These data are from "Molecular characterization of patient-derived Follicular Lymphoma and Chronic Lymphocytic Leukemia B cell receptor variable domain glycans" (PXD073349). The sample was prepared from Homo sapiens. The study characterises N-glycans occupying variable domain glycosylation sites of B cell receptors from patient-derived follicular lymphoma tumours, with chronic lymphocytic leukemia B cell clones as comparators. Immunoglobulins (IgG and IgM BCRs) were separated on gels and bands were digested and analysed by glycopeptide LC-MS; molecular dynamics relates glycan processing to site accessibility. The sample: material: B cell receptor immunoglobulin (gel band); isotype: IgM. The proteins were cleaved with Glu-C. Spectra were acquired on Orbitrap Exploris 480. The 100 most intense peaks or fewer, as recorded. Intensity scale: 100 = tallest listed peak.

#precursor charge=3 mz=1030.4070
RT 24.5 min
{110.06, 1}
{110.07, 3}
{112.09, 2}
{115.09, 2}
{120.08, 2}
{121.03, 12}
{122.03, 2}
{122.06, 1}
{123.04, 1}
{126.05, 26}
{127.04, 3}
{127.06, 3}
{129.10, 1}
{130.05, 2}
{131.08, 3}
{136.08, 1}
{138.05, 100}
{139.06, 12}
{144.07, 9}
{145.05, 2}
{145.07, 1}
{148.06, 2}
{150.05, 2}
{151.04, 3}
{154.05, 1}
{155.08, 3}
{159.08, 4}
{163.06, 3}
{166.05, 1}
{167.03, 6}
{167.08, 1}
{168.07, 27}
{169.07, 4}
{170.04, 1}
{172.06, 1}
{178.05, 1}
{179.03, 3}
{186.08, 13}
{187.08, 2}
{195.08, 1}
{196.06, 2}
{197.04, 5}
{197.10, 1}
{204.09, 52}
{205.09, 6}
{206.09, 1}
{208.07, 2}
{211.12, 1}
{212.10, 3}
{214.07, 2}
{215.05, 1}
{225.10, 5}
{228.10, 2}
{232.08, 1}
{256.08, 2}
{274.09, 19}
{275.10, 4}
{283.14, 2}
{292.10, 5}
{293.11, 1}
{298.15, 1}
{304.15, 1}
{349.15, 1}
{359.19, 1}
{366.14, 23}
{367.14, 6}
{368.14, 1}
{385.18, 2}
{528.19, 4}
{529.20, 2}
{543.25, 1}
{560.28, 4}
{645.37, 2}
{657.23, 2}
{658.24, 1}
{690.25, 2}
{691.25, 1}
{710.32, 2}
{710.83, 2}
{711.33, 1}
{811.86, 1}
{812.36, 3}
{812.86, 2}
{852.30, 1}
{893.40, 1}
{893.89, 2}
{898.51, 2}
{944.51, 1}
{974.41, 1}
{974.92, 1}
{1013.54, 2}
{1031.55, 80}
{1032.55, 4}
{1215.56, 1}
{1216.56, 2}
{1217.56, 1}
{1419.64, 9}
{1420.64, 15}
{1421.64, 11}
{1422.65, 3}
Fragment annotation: [(148.06, "y1"), (304.15, "y3"), (710.32, "y7"), (225.10, "b2"), (130.05, "y1-18"), (197.10, "a2"), (138.05, "ox HexNAc fragment"), (144.07, "ox HexNAc fragment"), (168.07, "ox HexNAc-2H2O"), (186.08, "ox HexNAc-H2O"), (204.09, "ox HexNAc"), (274.09, "ox NeuAc-H2O"), (292.10, "ox NeuAc"), (366.14, "ox HexHexNAc"), (528.19, "ox Hex2HexNAc"), (657.23, "ox HexHexNAcNeuAc"), (811.86, "Y2^2+"), (1216.56, "Y0"), (1419.64, "Y1"), (131.08, "internal SA-28"), (159.08, "internal SA"), (212.10, "internal PN"), (283.14, "internal PNA"), (110.07, "H immonium"), (120.08, "F immonium"), (139.06, "ox HexNAc fragment isotope"), (145.07, "ox HexNAc fragment isotope"), (169.07, "ox HexNAc-2H2O isotope"), (187.08, "ox HexNAc-H2O isotope"), (205.09, "ox HexNAc isotope"), (206.09, "ox HexNAc 2nd isotope"), (275.10, "ox NeuAc-H2O isotope"), (293.11, "ox NeuAc isotope"), (367.14, "ox HexHexNAc isotope"), (529.20, "ox Hex2HexNAc isotope"), (658.24, "ox HexHexNAcNeuAc isotope"), (711.33, "y7 isotope"), (1217.56, "Y0 isotope"), (1420.64, "Y1 isotope"), (1421.64, "Y1 2nd isotope"), (1422.65, "Y1 3rd isotope")]
Proposed peptide: SHPN[+1872.6505]ATFSAVGE - 90%
Chemical formula: C123H193N19O72 | Calculated mass: 3088.2025 Da | Mass error: -1.1 ppm | Explained intensity: 62% | Observed mass: 3088.199 Da | Stretches of unproven order: S1-H2, P3-A5, T6-A9, V10-G11